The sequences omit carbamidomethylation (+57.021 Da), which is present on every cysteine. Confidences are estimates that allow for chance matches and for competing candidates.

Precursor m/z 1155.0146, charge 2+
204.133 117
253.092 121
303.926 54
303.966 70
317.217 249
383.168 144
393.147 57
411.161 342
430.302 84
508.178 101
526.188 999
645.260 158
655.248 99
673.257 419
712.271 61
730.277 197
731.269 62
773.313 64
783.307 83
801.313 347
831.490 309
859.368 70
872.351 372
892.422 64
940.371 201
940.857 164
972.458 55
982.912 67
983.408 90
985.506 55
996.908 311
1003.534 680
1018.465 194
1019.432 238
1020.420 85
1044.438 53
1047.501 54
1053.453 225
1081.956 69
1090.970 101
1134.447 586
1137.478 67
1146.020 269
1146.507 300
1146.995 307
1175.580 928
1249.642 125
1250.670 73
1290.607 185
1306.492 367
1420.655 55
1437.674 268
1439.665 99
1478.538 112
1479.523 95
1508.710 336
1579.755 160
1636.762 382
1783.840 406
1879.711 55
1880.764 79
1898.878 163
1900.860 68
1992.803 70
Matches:
1. SGEHDFGAAFDGDGDRNMILGK: 99%
Modifications: none; Elemental formula: C97H145N29O35S; Precursor mass error: -1.4 ppm; Share of listed intensity explained: 81%; Bond coverage: 15 of 21; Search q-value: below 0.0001; Taxon: Mus musculus; Measured neutral mass: 2308.015 Da; Order taken from the database: S1-E3, G12-D13, G14-D15, R16-M18
Fragment assignments: 204.133 = y2, 253.092 = int. HD, 317.217 = y3, 383.168 = a4, 393.147 = b4-H2O, 411.161 = b4, 430.302 = y4, 508.178 = b5-H2O, 526.188 = b5, 645.260 = a6, 655.248 = b6-H2O, 673.257 = b6, 712.271 = b7-H2O, 730.277 = b7, 783.307 = b8-H2O, 801.313 = b8, 831.490 = y7, 872.351 = b9, 892.422 = y17++, 940.371 = b18++, 996.908 = b19++, 1003.534 = y9, 1018.465 = y19++, 1044.438 = b20-H2O++, 1053.453 = b20++, 1081.956 = b21++, 1134.447 = b11, 1146.507 = precursor-NH3++, 1175.580 = y11, 1290.607 = y12, 1306.492 = b13, 1420.655 = y13-NH3, 1437.674 = y13, 1478.538 = b15, 1508.710 = y14, 1579.755 = y15, 1636.762 = y16, 1783.840 = y17, 1879.711 = b18, 1898.878 = y18, 1992.803 = b19

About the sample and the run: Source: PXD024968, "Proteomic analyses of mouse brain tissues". The sample was taken from Mus musculus. Protease used: trypsin. Acquisition details: instrument Q Exactive HF, fragmentation HCD.